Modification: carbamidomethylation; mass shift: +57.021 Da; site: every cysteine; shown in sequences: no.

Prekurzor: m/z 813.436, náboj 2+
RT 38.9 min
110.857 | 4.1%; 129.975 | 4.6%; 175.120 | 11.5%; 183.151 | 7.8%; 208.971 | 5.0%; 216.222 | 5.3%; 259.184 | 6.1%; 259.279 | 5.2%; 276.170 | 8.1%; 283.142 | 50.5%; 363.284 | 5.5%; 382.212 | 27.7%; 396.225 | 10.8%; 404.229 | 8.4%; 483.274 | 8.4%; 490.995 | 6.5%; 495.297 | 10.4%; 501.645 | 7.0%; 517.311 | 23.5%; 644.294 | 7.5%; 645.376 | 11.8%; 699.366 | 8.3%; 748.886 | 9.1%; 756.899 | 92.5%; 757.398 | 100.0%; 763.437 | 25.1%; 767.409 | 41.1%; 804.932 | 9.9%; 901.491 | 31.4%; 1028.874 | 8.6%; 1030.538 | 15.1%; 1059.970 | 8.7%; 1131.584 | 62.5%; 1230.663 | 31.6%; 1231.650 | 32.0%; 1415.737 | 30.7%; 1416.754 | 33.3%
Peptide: IPGQVTEQQQLQTR
Confidence: 0.99
Modified residues: none
Formula: C68H116N22O24
Matched intensity: 71%
Bond coverage: 11 of 13
Protein match: Sialidase-2 (NEU2, Q9Y3R4)
Residues: 105-118
Order taken from the database: G3-Q4
Assigned peaks:
* 175.120 = y(1)
* 183.151 = a(2)
* 276.170 = y(2)
* 283.142 = PGQ internal
* 382.212 = PGQV internal
* 396.225 = b(4)
* 404.229 = y(3)
* 495.297 = b(5)
* 517.311 = y(4)
* 645.376 = y(5)
* 699.366 = y(12)-H2O^2+
* 756.899 = y(13)^2+
* 757.398 = y(13)^2+ 13C
* 804.932 = precursor-NH3^2+
* 901.491 = y(7)
* 1030.538 = y(8)
* 1131.584 = y(9)
* 1230.663 = y(10)
* 1415.737 = y(12)

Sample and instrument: Organism: Homo sapiens. The experiment used HCD for fragmentation.